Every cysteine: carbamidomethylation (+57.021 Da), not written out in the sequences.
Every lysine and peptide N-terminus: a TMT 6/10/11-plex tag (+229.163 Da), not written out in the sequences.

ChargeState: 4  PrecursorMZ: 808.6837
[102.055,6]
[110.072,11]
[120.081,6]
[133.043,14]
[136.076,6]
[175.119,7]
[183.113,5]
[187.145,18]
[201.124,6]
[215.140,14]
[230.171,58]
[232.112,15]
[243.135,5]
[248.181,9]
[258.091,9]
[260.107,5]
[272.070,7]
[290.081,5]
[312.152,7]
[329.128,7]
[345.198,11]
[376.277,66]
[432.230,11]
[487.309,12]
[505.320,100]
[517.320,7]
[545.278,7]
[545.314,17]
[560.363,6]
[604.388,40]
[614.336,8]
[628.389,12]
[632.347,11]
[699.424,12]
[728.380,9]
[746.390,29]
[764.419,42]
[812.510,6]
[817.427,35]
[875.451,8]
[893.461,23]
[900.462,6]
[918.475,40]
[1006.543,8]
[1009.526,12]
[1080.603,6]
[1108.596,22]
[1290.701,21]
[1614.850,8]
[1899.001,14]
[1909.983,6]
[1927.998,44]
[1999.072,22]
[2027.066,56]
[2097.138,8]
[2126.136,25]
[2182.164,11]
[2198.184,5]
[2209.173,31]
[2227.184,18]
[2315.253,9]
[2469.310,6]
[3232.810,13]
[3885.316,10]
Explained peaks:
376.277  y_1
505.320  y_2
604.388  y_3
764.419  y_4
893.461  y_5
1006.543  y_6
345.198  b_1
432.230  b_2
545.314  b_3
632.347  b_4
746.390  b_5
817.427  b_6
918.475  b_7
1614.850  b_13
487.309  y_2-H2O
875.451  y_5-H2O
2469.310  y_21-NH3
614.336  b_4-H2O
728.380  b_5-H2O
900.462  b_7-H2O
1909.983  b_17-NH3
2209.173  b_20-NH3
517.320  a_3
183.113  SL-H2O internal
187.145  TL-CO internal
201.124  SL internal
215.140  TL internal
232.112  CV-CO internal
243.135  LE internal
258.091  PC internal
260.107  CV internal
272.070  EC-H2O internal
290.081  EC internal
329.128  PCA internal
102.055  E immonium
133.043  C(cam) immonium
230.171  whole tag
ID: DSLSNATPCAVLRPSGAVVTLECVEK
P(correct): 99%
Mods: only the fixed ones | Formula: C132[13C]8H237N35[15N]2O45S2 | Monoisotopic mass: 3230.7045 Da | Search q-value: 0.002 | Taxon: Homo sapiens | Observed mass: 3230.706 Da | Stretches of unproven order: P8-R13, P14-T20

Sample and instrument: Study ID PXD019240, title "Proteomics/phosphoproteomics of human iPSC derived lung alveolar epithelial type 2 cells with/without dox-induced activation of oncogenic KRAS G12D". Taxonomy: Homo sapiens. Conditions of this sample: strain: iPSC line with NKX2-1 GFP and SFTPC tdTomato reporters; material: iPSC-derived alveolar epithelial type 2 cells; genotype: doxycycline-inducible KRAS G12D in AAVS1; extract: whole proteome; tmt mix: doxycycline vs vehicle. The proteins underwent trypsin digestion. MS/MS acquired on Q Exactive HF-X. Where isotope peaks gave a fragment's charge, it was converted to its singly charged m/z.